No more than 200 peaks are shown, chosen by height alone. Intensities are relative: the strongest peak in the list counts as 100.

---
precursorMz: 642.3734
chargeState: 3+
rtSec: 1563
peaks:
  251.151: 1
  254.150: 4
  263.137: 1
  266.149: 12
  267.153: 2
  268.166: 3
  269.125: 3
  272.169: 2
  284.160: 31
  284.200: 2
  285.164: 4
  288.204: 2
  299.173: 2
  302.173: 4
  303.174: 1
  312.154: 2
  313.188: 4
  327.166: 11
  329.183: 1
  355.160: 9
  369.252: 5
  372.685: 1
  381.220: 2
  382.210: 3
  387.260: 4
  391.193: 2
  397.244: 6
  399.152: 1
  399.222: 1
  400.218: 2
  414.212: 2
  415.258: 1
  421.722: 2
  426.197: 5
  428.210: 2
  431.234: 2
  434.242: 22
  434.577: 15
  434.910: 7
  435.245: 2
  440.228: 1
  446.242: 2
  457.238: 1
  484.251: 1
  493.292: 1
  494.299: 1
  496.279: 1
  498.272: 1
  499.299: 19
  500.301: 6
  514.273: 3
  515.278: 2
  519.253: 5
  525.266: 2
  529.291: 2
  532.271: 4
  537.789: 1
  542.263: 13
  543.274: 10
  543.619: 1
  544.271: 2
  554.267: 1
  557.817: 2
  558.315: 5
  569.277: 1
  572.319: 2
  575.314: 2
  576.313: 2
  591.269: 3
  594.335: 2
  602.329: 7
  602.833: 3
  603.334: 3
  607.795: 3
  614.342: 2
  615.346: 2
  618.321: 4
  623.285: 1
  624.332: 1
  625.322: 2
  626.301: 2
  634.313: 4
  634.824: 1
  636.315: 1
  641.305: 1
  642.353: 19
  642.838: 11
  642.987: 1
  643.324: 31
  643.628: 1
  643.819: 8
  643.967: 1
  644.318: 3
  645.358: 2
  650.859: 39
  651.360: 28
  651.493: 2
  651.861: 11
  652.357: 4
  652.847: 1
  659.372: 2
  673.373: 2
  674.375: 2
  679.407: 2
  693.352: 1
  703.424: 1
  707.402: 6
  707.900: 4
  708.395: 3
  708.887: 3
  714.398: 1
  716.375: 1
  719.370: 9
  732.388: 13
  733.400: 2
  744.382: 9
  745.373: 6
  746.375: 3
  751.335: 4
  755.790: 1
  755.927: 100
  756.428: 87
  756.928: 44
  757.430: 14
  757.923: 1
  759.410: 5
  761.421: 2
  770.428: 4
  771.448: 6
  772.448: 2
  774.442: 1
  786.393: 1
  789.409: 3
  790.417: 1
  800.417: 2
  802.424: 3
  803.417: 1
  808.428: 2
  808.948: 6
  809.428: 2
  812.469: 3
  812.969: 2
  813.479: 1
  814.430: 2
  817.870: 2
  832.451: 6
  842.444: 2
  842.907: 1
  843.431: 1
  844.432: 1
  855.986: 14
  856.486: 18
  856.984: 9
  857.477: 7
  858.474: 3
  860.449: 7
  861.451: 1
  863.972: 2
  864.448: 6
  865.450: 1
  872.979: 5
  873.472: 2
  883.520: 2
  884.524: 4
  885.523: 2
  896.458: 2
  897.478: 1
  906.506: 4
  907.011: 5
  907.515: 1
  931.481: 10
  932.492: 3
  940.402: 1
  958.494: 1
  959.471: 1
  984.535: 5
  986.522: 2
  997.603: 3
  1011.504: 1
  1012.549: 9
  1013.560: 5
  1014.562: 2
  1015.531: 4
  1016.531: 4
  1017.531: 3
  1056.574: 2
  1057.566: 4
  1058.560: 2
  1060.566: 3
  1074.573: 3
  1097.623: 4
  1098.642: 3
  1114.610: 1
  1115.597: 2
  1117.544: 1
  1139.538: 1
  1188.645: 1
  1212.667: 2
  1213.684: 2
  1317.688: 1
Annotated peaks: 499.299 is y5, 808.428 is y8 +PPD, 602.329 is y12++, 650.859 is y13++ +P, 707.402 is y14++ +L, 755.927 is y15++ +P, 812.469 is y16++ +L, 855.986 is y17++ +S, 906.506 is y18++ +T, 302.173 is b3 +ITS, 415.258 is b4 +L, 284.160 is b3-H2O, 397.244 is b4-H2O, 494.299 is b5-H2O, 387.260 is a4, 254.150 is internal PVG, 266.149 is internal PPA, 268.166 is internal APV, 399.222 is internal TSLP, 267.153 is internal PPA iso1, 285.164 is b3-H2O iso1, 303.174 is b3 iso1, 500.301 is y5 iso1, 602.833 is y12++ iso1, 603.334 is y12++ iso2, 651.360 is y13++ iso1, 651.861 is y13++ iso2, 652.357 is y13++ iso3, 707.900 is y14++ iso1, 708.395 is y14++ iso2, 756.428 is y15++ iso1, 756.928 is y15++ iso2, 757.430 is y15++ iso3, 809.428 is y8 iso1, 812.969 is y16++ iso1, 856.486 is y17++ iso1, 856.984 is y17++ iso2, 907.011 is y18++ iso1, 907.515 is y18++ iso2
Ranking:
#1 ITSLPLPPAARPPDAPVGR - 99%
Modified residues: none; Molecular formula: C87H145N25O24; Precursor mass error: +4.6 ppm; Matched intensity: 49%; Bond coverage: 9 of 18; From protein: Zinc finger/thioredoxin putative domain-containing protein (MXAN_5813, Q1D073); Species: Myxococcus xanthus; Measured neutral mass: 1924.098 Da; Residues whose order the peaks leave open: P8-R11, P12-D14, A15-R19

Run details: Taxonomy: Myxococcus xanthus DK 1622. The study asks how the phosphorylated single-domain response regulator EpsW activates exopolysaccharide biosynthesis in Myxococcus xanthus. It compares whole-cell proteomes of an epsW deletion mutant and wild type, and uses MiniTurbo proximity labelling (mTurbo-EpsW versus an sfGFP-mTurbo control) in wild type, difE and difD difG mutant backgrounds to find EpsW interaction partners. Experimental condition: strain: DK1622 background; material: cells. Peptides were generated by digestion with trypsin. MS2 spectra: HCD, acquired on Orbitrap Exploris 480.